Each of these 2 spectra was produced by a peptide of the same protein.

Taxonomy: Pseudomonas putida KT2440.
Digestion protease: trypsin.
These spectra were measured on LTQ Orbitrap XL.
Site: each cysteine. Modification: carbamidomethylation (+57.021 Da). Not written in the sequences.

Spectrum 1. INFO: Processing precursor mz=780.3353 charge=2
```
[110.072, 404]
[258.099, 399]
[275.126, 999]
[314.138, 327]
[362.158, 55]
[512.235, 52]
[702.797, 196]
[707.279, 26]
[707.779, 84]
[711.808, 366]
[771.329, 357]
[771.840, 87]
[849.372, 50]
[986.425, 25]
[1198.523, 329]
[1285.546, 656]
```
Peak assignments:
512.235,y4
849.372,y7 +AHE
986.425,y8 +H
1198.523,y10 +PD
1285.546,y11 +S
711.808,y12^2+ +H
275.126,b2 +HH
362.158,b3 +S
707.279,b12^2+
702.797,y12-H2O^2+
771.329,precursor-H2O^2+
110.072,immonium H
Hits:
1. HHSPDHAHEYSDK (99%)

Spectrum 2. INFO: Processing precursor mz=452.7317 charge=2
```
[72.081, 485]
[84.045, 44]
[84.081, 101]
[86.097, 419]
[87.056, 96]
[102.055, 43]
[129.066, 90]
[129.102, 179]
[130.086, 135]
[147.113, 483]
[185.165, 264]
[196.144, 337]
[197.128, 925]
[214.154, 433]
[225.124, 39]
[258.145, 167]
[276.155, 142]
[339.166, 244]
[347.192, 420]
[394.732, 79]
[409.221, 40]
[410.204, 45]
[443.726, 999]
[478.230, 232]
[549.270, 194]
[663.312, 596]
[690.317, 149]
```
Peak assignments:
147.113,y1 +K
276.155,y2 +E
347.192,y3 +A
478.230,y4 +M
549.270,y5 +A
663.312,y6 +N
129.102,y1-H2O
130.086,y1-NH3
258.145,y2-H2O
225.124,b2-NH3
339.166,b3-NH3
409.221,b4-H2O
410.204,b4-NH3
214.154,a2
443.726,precursor-H2O^2+
84.045,immonium E-H2O
84.081,immonium K-NH3
86.097,immonium L/I
87.056,immonium N
102.055,immonium E
Hits:
1. QINAMAEK (99%)

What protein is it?
Ribosomal silencing factor RsfS (rsfS, Q88DL6).

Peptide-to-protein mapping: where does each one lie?
QINAMAEK (52-59), HHSPDHAHEYSDK (122-134).

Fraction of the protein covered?
That is 21 of 139 residues, so 15%.